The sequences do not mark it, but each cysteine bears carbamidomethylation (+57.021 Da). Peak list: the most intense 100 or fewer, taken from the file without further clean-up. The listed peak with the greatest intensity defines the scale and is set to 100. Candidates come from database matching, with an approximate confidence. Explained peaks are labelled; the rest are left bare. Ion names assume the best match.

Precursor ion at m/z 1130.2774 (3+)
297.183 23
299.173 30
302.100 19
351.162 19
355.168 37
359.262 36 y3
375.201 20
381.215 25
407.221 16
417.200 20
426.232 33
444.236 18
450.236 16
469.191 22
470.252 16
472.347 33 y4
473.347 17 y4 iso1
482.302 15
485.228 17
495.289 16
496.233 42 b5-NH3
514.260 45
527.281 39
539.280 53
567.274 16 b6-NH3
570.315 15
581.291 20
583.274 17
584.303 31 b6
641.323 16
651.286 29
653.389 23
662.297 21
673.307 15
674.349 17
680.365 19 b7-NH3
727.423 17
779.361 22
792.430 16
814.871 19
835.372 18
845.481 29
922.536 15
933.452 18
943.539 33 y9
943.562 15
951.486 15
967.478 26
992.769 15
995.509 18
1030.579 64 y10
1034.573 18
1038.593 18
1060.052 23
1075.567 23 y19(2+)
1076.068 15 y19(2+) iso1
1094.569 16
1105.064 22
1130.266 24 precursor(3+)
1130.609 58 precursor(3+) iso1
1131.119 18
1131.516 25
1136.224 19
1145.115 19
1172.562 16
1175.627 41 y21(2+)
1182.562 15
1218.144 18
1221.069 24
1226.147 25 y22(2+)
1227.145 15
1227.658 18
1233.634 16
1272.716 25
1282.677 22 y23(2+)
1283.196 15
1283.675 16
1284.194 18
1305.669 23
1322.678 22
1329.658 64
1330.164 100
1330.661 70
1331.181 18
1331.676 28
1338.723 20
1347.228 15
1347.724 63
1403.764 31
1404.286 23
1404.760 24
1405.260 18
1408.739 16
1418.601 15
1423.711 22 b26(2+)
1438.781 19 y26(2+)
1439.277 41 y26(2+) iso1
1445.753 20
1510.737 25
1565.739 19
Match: VADNLAIQLTTVTEDKYEILQSVDDAAIVIK (probable)
Modifications: none; Intensity explained: 23%; Bonds covered: 11 of 30; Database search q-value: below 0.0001; Protein: Interleukin enhancer-binding factor 3 (Ilf3, Q9Z1X4); Residues: 128-158; Protein's organism: Mus musculus; Order not fixed by the main ion series: V1-L5, I7-Q8, T11-V12, T13-Q21, V23-A26, V29-K31

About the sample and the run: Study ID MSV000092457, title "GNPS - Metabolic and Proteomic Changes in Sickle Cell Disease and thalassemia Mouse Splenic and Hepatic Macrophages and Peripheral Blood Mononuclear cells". Species of origin: Mus musculus. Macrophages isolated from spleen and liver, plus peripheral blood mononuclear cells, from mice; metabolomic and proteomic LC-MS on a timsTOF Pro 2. Experimental condition: material: spleen macrophages; health: beta-thalassemia; genotype: Hbbth3/+ (heterozygous beta1/beta2 globin deletion). Digestion enzyme: trypsin. Analysis was carried out on timsTOF Pro 2.